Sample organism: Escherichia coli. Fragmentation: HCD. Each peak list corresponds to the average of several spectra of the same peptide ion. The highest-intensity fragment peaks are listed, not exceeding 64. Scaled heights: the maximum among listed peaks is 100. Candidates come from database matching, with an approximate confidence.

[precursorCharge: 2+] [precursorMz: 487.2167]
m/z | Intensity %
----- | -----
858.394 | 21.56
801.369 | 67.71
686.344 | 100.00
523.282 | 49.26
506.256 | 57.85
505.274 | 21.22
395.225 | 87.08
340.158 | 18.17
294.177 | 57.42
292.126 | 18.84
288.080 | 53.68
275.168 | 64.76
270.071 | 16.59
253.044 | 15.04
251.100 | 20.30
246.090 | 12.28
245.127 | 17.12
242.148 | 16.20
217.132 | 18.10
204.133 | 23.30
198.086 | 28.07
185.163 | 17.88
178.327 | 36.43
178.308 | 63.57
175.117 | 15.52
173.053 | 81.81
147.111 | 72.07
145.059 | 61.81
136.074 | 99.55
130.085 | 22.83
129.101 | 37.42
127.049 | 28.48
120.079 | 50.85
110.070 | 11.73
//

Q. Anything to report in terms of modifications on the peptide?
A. No, there is none to report.

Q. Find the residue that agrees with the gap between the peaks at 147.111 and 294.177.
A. The match is phenylalanine (F): gap 147.066, residue mass 147.068.

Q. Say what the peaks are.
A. immonium F at 120.079; y(1)-H2O at 129.101; y(1)-NH3 at 130.085; immonium Y at 136.074; a(2) at 145.059; y(1) at 147.111; b(2) at 173.053; b(3)-H2O at 270.071; b(3) at 288.080; YQ internal at 292.126; y(2) at 294.177; y(3) at 395.225; y(4)-H2O at 505.274; y(4)-NH3 at 506.256; y(4) at 523.282; y(5) at 686.344; y(6) at 801.369; y(7) at 858.394

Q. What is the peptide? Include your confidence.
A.
#1 DGDYQTFK (prob. 0.99)